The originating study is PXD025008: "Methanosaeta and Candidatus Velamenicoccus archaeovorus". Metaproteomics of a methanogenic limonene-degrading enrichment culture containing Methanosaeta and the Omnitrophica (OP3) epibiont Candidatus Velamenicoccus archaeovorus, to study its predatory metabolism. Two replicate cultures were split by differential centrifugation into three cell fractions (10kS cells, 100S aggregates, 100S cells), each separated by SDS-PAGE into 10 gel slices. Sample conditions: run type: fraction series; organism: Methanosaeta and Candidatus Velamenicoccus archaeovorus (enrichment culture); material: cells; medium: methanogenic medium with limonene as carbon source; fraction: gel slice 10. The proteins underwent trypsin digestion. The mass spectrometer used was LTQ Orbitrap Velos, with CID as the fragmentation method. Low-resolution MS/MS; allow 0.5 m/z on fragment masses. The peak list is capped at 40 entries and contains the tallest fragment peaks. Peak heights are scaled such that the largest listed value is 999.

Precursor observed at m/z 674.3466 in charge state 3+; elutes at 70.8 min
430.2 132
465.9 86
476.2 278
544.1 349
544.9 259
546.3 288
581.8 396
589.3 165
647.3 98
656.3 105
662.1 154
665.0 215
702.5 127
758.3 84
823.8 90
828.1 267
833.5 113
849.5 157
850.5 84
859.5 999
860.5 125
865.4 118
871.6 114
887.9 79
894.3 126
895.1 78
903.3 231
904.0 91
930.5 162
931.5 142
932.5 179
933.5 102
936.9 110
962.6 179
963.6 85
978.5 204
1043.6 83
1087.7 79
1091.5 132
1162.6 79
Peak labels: y8 at 859.5 | y9 +A at 930.5 | y9^2+ at 465.9 | y10 +I at 1043.6 | y16^2+ at 887.9 | b7 at 865.4 | b8 +I at 978.5 | b9 +I at 1091.5 | b9^2+ at 546.3 | b10 +A at 1162.6 | b10^2+ at 581.8 | b12-H2O^2+ at 665.0 | y8 iso1 at 860.5
Candidate: DMQFTEIIIAPSIQTEGK
Estimated probability: 0.90
PTMs: none | Molecular formula: C89H145N21O30S | Mass error: -0.4 ppm | Explained intensity: 43% | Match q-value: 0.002 | Measured neutral mass: 2020.018 Da